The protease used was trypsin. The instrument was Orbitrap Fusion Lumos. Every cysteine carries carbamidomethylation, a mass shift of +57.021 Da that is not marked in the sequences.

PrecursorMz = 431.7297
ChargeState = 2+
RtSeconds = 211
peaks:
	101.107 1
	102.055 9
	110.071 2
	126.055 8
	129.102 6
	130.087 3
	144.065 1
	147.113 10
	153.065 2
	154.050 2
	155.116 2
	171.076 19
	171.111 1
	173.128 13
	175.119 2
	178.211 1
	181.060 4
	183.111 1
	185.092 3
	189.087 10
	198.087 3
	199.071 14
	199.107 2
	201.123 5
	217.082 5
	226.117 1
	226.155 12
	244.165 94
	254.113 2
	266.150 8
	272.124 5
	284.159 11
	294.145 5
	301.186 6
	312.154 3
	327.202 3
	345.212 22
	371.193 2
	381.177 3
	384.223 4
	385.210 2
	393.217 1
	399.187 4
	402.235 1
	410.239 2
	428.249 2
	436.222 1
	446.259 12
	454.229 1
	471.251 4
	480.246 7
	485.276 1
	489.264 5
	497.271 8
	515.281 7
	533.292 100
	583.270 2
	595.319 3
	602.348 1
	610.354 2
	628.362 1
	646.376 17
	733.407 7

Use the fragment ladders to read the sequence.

Precursor m/z = 431.7297, charge = 2+, neutral mass = 861.445 Da.

From the C-terminus, the y series, with water plus one proton (19.018) as its origin:
y1 147.113: +128.095 = K
y2 244.165: +97.052 = P
y3 345.212: +101.047 = T
y4 446.259: +101.047 = T
y5 533.292: +87.033 = S
y6 646.376: +113.084 = L/I
y7 733.407: +87.031 = S
From the final y ion to the full peptide (MH+): 129.05 = E

Peptide matched to the spectrum: ESISTTPK, computed mass 861.444 Da. Note that the steps do not separate L from I.

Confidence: 0.99
Interpreted peaks: 101.11 is imm. K, 102.06 is a1, 129.10 is y1-H2O, 130.09 is y1-NH3, 147.11 is y1, 171.11 is TP-CO internal, 173.13 is SI-CO internal, 183.11 is SI-H2O internal, 189.09 is a2, 199.07 is b2-H2O, 199.11 is TP internal, 201.12 is SI internal, 217.08 is b2, 226.16 is y2-H2O, 244.17 is y2, 312.15 is b3-H2O, 327.20 is y3-H2O, 345.21 is y3, 399.19 is b4-H2O, 428.25 is y4-H2O, 446.26 is y4, 515.28 is y5-H2O, 533.29 is y5, 628.36 is y6-H2O, 646.38 is y6, 733.41 is y7